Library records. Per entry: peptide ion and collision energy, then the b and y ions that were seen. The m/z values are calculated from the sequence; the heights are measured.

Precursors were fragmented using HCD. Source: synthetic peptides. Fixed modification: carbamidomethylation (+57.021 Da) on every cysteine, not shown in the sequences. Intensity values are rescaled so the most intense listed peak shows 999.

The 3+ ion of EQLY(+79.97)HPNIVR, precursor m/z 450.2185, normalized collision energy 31
<peaks>
m/z 175.119, Int. 140 = y1+
m/z 258.108, Int. 20 = b2+
m/z 274.187, Int. 110 = y2+
m/z 299.687, Int. 310 = y5++
m/z 368.217, Int. 290 = y6++
m/z 387.271, Int. 100 = y3+
m/z 489.731, Int. 559 = y7++
m/z 501.314, Int. 200 = y4+
m/z 546.273, Int. 410 = y8++
m/z 598.367, Int. 999 = y5+
m/z 735.426, Int. 90 = y6+
m/z 978.456, Int. 20 = y7+
</peaks>

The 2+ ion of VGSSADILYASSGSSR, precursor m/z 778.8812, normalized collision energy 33
<peaks>
m/z 157.097, Int. 90 = b2+
m/z 175.119, Int. 60 = y1+
m/z 244.129, Int. 70 = b3+
m/z 262.151, Int. 20 = y2+
m/z 331.161, Int. 10 = b4+
m/z 349.183, Int. 20 = y3+
m/z 402.198, Int. 30 = b5+
m/z 406.204, Int. 60 = y4+
m/z 493.237, Int. 130 = y5+
m/z 517.225, Int. 160 = b6+
m/z 580.269, Int. 340 = y6+
m/z 630.309, Int. 100 = b7+
m/z 651.306, Int. 579 = y7+
m/z 743.393, Int. 40 = b8+
m/z 814.369, Int. 999 = y8+
m/z 927.453, Int. 939 = y9+
m/z 1040.537, Int. 280 = y10+
m/z 1155.564, Int. 350 = y11+
m/z 1226.601, Int. 160 = y12+
m/z 1313.633, Int. 70 = y13+
m/z 1400.665, Int. 20 = y14+
m/z 1457.687, Int. 40 = y15+
</peaks>

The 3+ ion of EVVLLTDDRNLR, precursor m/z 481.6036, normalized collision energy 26
<peaks>
m/z 175.119, Int. 10 = y1+
m/z 229.118, Int. 80 = b2+
m/z 279.677, Int. 30 = y4++
m/z 328.187, Int. 20 = b3+
m/z 337.191, Int. 120 = y5++
m/z 394.704, Int. 30 = y6++
m/z 445.228, Int. 450 = y7++
m/z 501.770, Int. 999 = y8++
m/z 558.312, Int. 909 = y9++
m/z 607.846, Int. 739 = y10++
m/z 657.380, Int. 20 = y11++
</peaks>

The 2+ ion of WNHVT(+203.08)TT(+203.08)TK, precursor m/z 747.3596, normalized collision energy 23
<peaks>
m/z 147.113, Int. 40 = y1+
m/z 248.160, Int. 40 = y2+
m/z 301.130, Int. 430 = b2+
m/z 438.188, Int. 500 = b3+
m/z 537.257, Int. 579 = b4+
m/z 552.288, Int. 40 = y3+
m/z 597.298, Int. 999 = y7++
m/z 653.335, Int. 60 = y4+
m/z 654.320, Int. 140 = y8++
m/z 957.462, Int. 390 = y5+
m/z 1056.531, Int. 190 = y6+
m/z 1193.590, Int. 220 = y7+
</peaks>

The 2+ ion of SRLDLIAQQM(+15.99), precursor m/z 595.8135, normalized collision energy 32
<peaks>
m/z 166.053, Int. 679 = y1+
m/z 244.140, Int. 40 = b2+
m/z 294.112, Int. 310 = y2+
m/z 349.713, Int. 20 = b6++
m/z 357.224, Int. 20 = b3+
m/z 385.232, Int. 40 = b7++
m/z 422.170, Int. 50 = y3+
m/z 472.251, Int. 400 = b4+
m/z 493.208, Int. 70 = y4+
m/z 513.291, Int. 20 = b9++
m/z 585.336, Int. 639 = b5+
m/z 606.292, Int. 20 = y5+
m/z 698.420, Int. 999 = b6+
m/z 769.457, Int. 679 = b7+
m/z 897.515, Int. 739 = b8+
m/z 1025.574, Int. 270 = b9+
</peaks>

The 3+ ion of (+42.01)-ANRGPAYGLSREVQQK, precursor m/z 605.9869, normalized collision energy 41
<peaks>
m/z 147.113, Int. 290 = y1+
m/z 192.603, Int. 20 = b3++
m/z 202.119, Int. 50 = y3++
m/z 221.114, Int. 20 = b4++
m/z 228.098, Int. 40 = b2+
m/z 269.640, Int. 40 = b5++
m/z 275.171, Int. 40 = y2+
m/z 305.159, Int. 20 = b6++
m/z 384.199, Int. 450 = b3+
m/z 386.690, Int. 30 = b7++
m/z 415.201, Int. 40 = b8++
m/z 441.220, Int. 769 = b4+
m/z 502.298, Int. 30 = y4+
m/z 593.310, Int. 470 = b11++
m/z 609.310, Int. 999 = b6+
m/z 631.341, Int. 40 = y5+
m/z 657.831, Int. 759 = b12++
m/z 707.365, Int. 360 = b13++
m/z 716.881, Int. 110 = y13++
m/z 771.395, Int. 519 = b14++
m/z 772.374, Int. 290 = b7+
m/z 787.442, Int. 60 = y6+
m/z 829.395, Int. 410 = b8+
m/z 835.424, Int. 110 = b15++
m/z 874.474, Int. 90 = y7+
m/z 942.479, Int. 120 = b9+
m/z 1029.511, Int. 90 = b10+
m/z 1044.580, Int. 90 = y9+
m/z 1207.643, Int. 40 = y10+
</peaks>

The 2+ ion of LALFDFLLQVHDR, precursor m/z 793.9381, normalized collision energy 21
<peaks>
m/z 175.119, Int. 240 = y1+
m/z 185.128, Int. 220 = b2+
m/z 290.146, Int. 310 = y2+
m/z 298.213, Int. 380 = b3+
m/z 427.205, Int. 549 = y3+
m/z 445.281, Int. 120 = b4+
m/z 514.288, Int. 50 = y8++
m/z 526.273, Int. 519 = y4+
m/z 560.308, Int. 330 = b5+
m/z 571.801, Int. 70 = y9++
m/z 645.336, Int. 589 = y10++
m/z 654.332, Int. 659 = y5+
m/z 701.878, Int. 999 = y11++
m/z 707.376, Int. 320 = b6+
m/z 737.396, Int. 260 = y12++
m/z 767.416, Int. 809 = y6+
m/z 820.460, Int. 440 = b7+
m/z 880.500, Int. 420 = y7+
m/z 933.544, Int. 200 = b8+
m/z 1027.568, Int. 400 = y8+
m/z 1061.603, Int. 160 = b9+
m/z 1142.595, Int. 440 = y9+
m/z 1160.671, Int. 160 = b10+
m/z 1289.664, Int. 300 = y10+
m/z 1297.730, Int. 150 = b11+
m/z 1402.748, Int. 40 = y11+
m/z 1412.757, Int. 130 = b12+
</peaks>

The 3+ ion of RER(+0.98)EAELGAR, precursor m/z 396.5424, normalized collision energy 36
<peaks>
m/z 175.119, Int. 450 = y1+
m/z 208.634, Int. 10 = y4++
m/z 222.122, Int. 10 = b3++
m/z 246.156, Int. 70 = y2+
m/z 286.151, Int. 260 = b2+
m/z 303.178, Int. 999 = y3+
m/z 416.262, Int. 659 = y4+
m/z 443.236, Int. 100 = b3+
m/z 545.304, Int. 260 = y5+
m/z 572.279, Int. 240 = b4+
m/z 616.341, Int. 90 = y6+
m/z 643.316, Int. 80 = b5+
m/z 745.384, Int. 30 = y7+
m/z 772.358, Int. 60 = b6+
</peaks>

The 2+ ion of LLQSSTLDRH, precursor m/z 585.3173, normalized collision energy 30
<peaks>
m/z 156.077, Int. 130 = y1+
m/z 227.175, Int. 280 = b2+
m/z 312.178, Int. 140 = y2+
m/z 355.234, Int. 180 = b3+
m/z 472.233, Int. 380 = y8++
m/z 528.775, Int. 330 = y9++
m/z 540.289, Int. 120 = y4+
m/z 641.337, Int. 190 = y5+
m/z 728.369, Int. 360 = y6+
m/z 815.401, Int. 999 = y7+
m/z 943.459, Int. 769 = y8+
m/z 1014.558, Int. 100 = b9+
m/z 1056.543, Int. 70 = y9+
</peaks>

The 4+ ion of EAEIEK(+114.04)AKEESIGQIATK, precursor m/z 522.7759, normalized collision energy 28
<peaks>
m/z 147.113, Int. 130 = y1+
m/z 201.087, Int. 60 = b2+
m/z 216.644, Int. 40 = y4++
m/z 248.160, Int. 150 = y2+
m/z 280.674, Int. 20 = y5++
m/z 309.184, Int. 50 = y6++
m/z 319.198, Int. 360 = y3+
m/z 330.130, Int. 110 = b3+
m/z 432.282, Int. 390 = y4+
m/z 443.214, Int. 40 = b4+
m/z 560.340, Int. 150 = y5+
m/z 572.256, Int. 20 = b5+
m/z 614.314, Int. 30 = b16+++
m/z 617.362, Int. 999 = y6+
m/z 636.309, Int. 30 = b10++
m/z 679.825, Int. 120 = b11++
m/z 730.446, Int. 70 = y7+
m/z 764.878, Int. 40 = b13++
m/z 828.907, Int. 30 = b14++
m/z 885.431, Int. 30 = b7+
</peaks>

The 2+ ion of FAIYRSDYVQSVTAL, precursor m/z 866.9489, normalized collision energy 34
<peaks>
m/z 132.102, Int. 120 = y1+
m/z 203.139, Int. 180 = y2+
m/z 219.113, Int. 270 = b2+
m/z 304.187, Int. 120 = y3+
m/z 332.197, Int. 80 = b3+
m/z 427.214, Int. 20 = b7++
m/z 495.260, Int. 30 = b4+
m/z 508.745, Int. 90 = b8++
m/z 558.280, Int. 60 = b9++
m/z 622.309, Int. 40 = b10++
m/z 651.361, Int. 100 = b5+
m/z 665.825, Int. 80 = b11++
m/z 738.393, Int. 30 = b6+
m/z 765.883, Int. 40 = b13++
m/z 801.402, Int. 20 = b14++
m/z 853.420, Int. 559 = b7+
m/z 1016.484, Int. 759 = b8+
m/z 1115.552, Int. 999 = b9+
m/z 1243.611, Int. 490 = b10+
m/z 1330.643, Int. 280 = b11+
m/z 1401.701, Int. 390 = y12+
m/z 1429.711, Int. 110 = b12+
m/z 1530.759, Int. 20 = b13+
</peaks>

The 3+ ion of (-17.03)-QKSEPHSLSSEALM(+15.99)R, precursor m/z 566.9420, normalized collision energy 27
<peaks>
m/z 175.119, Int. 110 = y1+
m/z 240.134, Int. 440 = b2+
m/z 322.154, Int. 150 = y2+
m/z 327.166, Int. 100 = b3+
m/z 345.664, Int. 280 = b6++
m/z 361.679, Int. 60 = y6++
m/z 389.180, Int. 440 = b7++
m/z 405.195, Int. 80 = y7++
m/z 435.238, Int. 290 = y3+
m/z 445.722, Int. 280 = b8++
m/z 456.209, Int. 400 = b4+
m/z 489.238, Int. 230 = b9++
m/z 506.276, Int. 440 = y4+
m/z 553.262, Int. 70 = b5+
m/z 573.782, Int. 190 = y10++
m/z 597.275, Int. 190 = b11++
m/z 622.309, Int. 999 = y11++
m/z 632.794, Int. 100 = b12++
m/z 635.318, Int. 250 = y5+
m/z 690.321, Int. 210 = b6+
m/z 722.350, Int. 340 = y6+
m/z 730.346, Int. 460 = y13++
m/z 777.353, Int. 120 = b7+
m/z 809.382, Int. 689 = y7+
m/z 890.437, Int. 120 = b8+
m/z 922.466, Int. 170 = y8+
m/z 977.469, Int. 80 = b9+
m/z 1009.498, Int. 250 = y9+
</peaks>

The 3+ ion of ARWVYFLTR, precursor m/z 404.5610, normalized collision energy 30
<peaks>
m/z 175.119, Int. 330 = y1+
m/z 195.129, Int. 20 = y3++
m/z 228.146, Int. 160 = b2+
m/z 268.663, Int. 20 = y4++
m/z 276.167, Int. 390 = y2+
m/z 389.251, Int. 889 = y3+
m/z 414.225, Int. 220 = b3+
m/z 513.293, Int. 949 = b4+
m/z 536.319, Int. 999 = y4+
m/z 676.357, Int. 420 = b5+
m/z 699.382, Int. 230 = y5+
m/z 823.425, Int. 90 = b6+
</peaks>

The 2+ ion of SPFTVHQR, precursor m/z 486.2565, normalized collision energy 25
<peaks>
m/z 175.119, Int. 90 = y1+
m/z 185.092, Int. 360 = b2+
m/z 270.156, Int. 20 = y4++
m/z 303.178, Int. 210 = y2+
m/z 320.680, Int. 60 = y5++
m/z 332.160, Int. 190 = b3+
m/z 394.214, Int. 699 = y6++
m/z 433.208, Int. 150 = b4+
m/z 440.236, Int. 559 = y3+
m/z 442.741, Int. 999 = y7++
m/z 532.277, Int. 60 = b5+
m/z 539.305, Int. 400 = y4+
m/z 640.353, Int. 799 = y5+
m/z 669.336, Int. 70 = b6+
m/z 787.421, Int. 719 = y6+
m/z 797.394, Int. 50 = b7+
m/z 884.474, Int. 20 = y7+
</peaks>